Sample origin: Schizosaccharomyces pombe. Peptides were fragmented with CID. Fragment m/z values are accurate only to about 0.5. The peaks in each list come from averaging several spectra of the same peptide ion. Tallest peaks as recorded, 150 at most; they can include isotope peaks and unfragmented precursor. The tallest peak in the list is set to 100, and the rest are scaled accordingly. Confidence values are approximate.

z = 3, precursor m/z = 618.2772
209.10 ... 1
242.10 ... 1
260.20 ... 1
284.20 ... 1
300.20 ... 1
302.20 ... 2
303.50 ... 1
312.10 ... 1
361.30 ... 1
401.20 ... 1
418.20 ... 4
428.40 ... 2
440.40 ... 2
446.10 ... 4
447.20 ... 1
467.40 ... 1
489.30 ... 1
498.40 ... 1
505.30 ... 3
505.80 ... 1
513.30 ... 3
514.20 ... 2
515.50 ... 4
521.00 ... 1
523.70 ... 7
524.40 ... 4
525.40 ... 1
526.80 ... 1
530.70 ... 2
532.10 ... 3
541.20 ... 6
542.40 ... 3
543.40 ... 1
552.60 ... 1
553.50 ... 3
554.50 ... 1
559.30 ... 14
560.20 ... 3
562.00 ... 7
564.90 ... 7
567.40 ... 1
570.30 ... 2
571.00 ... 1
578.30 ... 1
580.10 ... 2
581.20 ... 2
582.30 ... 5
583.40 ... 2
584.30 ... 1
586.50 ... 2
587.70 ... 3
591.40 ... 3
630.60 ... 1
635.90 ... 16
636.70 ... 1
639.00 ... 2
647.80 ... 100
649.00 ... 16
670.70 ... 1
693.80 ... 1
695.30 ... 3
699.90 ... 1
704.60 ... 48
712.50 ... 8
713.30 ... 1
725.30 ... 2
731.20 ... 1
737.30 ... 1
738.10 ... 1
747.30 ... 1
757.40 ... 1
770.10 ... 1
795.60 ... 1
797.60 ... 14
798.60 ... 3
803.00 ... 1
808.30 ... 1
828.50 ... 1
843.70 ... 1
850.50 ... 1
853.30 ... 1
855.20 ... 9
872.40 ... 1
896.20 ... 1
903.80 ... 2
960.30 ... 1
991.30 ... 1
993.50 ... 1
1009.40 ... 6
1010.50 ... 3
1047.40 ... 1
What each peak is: 695.30 [y5] | 562.00 [y9^2] | 647.80 [y11^2] | 704.60 [y12^2] | 797.60 [y13^2] | 532.10 [y13^3] | 855.20 [y14^2] | 446.10 [b4] | 559.30 [b5] | 418.20 [a4] | 447.20 [b4 iso1] | 560.20 [b5 iso1]
Likeliest peptide: GSDWLGDQDAIHYM(+15.99)TK
Confidence: confident, 99%
Also possible: none in contention
Modified residues: oxidation on M14 | Calculated mass: 1851.8098 Da | Matched intensity: 56% | Cleavages seen: 6 of 15 | From protein: Probable succinate dehydrogenase [ubiquinone] flavoprotein subunit, mitochondrial (sdh1, Q9UTJ7) | Protein positions: 122-137 | Residues the ladder does not order: G1-S2, G6-D7, Q8-I11, H12-K16